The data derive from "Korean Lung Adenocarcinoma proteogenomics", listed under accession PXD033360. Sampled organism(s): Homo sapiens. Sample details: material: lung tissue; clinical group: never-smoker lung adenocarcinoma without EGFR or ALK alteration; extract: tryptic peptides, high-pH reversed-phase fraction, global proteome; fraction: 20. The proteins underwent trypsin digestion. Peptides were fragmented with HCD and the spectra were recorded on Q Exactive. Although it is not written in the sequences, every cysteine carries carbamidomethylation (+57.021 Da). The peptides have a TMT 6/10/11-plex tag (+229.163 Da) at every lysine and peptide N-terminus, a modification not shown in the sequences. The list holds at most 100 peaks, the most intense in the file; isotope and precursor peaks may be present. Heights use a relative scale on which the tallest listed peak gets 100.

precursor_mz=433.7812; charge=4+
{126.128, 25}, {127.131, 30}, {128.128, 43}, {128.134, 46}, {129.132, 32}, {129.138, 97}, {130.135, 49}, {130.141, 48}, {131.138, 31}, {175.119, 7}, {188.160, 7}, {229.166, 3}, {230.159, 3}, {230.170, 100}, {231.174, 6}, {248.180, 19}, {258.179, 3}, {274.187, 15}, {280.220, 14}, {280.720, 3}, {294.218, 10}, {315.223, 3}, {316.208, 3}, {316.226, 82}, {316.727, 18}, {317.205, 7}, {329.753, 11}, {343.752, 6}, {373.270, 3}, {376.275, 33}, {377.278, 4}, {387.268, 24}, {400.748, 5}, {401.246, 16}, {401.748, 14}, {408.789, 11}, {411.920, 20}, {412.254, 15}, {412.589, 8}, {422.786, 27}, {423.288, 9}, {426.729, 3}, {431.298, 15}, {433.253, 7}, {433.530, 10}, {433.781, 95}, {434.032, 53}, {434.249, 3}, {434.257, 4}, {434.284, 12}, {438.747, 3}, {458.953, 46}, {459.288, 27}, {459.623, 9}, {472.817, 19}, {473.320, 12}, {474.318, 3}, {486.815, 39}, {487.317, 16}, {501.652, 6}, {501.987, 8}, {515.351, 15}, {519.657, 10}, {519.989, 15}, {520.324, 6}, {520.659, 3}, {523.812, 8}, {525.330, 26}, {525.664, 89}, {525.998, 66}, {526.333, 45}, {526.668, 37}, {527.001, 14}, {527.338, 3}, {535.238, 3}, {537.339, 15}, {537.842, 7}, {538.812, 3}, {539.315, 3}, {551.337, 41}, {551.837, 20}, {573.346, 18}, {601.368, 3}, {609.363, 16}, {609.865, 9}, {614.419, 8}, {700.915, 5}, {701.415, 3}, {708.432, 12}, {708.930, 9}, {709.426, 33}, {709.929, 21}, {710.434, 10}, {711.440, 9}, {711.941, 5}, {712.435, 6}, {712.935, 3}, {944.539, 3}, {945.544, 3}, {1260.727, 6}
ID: KVSAQEVRK 99%
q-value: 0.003
Taxon: Homo sapiens
Neutral mass: 1731.096 Da
Order not fixed by the main ion series: V7-R8
Fragment annotation: 126.128 reporter | 127.131 reporter | 128.128 reporter | 128.134 reporter | 129.132 reporter | 129.138 reporter | 130.135 reporter | 130.141 reporter | 131.138 reporter | 230.170 tag ion | 231.174 tag ion 13C | 258.179 y2-NH3++ | 294.218 b1++ | 316.226 y3++ | 316.727 y3++ 13C | 343.752 b2++ | 376.275 y1+ | 377.278 y1+ 13C | 387.268 b3++ | 422.786 b4++ | 423.288 b4++ 13C | 433.781 prec++++ | 434.032 prec++++ 13C | 434.284 prec++++ 13C2 | 486.815 b5++ | 487.317 b5++ 13C | 515.351 y2-NH3+ | 523.812 y7++ | 551.337 b6++ | 551.837 b6++ 13C | 573.346 y8++ | 614.419 y3-NH3+